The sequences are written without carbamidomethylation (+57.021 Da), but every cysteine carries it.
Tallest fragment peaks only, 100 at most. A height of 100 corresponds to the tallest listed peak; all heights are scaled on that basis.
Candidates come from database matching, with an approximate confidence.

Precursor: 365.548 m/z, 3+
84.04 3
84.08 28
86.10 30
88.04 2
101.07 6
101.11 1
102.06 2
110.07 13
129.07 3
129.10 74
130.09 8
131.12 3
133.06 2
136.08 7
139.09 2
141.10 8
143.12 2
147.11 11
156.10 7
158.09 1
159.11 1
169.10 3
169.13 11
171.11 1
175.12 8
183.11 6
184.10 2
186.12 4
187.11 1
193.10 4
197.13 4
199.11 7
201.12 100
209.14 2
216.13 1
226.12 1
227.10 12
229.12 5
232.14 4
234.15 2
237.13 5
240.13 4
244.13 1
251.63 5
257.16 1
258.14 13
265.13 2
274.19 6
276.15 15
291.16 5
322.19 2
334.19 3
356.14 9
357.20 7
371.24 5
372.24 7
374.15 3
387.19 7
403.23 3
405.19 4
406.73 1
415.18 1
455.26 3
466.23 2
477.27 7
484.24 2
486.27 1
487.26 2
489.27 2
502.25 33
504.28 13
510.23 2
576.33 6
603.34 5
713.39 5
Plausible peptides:
1. GKPVHVSVGSK, 90%
Calculated mass: 1093.6244 Da
Share of listed intensity explained: 32%
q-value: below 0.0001
Stretches of unproven order: G1-K2, S7-V8
Annotated peaks: 84.08 [imm(K-NH3)]; 101.11 [imm(K)]; 110.07 [imm(H)]; 129.10 [y1-H2O]; 130.09 [y1-NH3]; 147.11 [y1]; 169.10 [b2-NH3]; 183.11 [b4-NH3 2+]; 186.12 [b2]; 187.11 [y4-NH3 2+]; 216.13 [y2-H2O]; 234.15 [y2]; 291.16 [y3]; 357.20 [y7 2+]; 406.73 [y8 2+]; 455.26 [y9 2+]; 477.27 [y5]; 576.33 [y6]; 713.39 [y7]

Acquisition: The sample material stems from Glycine max. Conditions of this sample: material: leaf; setting: growth chamber, vermiculite; time: 28 days after planting. For digestion, trypsin was used. Spectra from Q Exactive HF.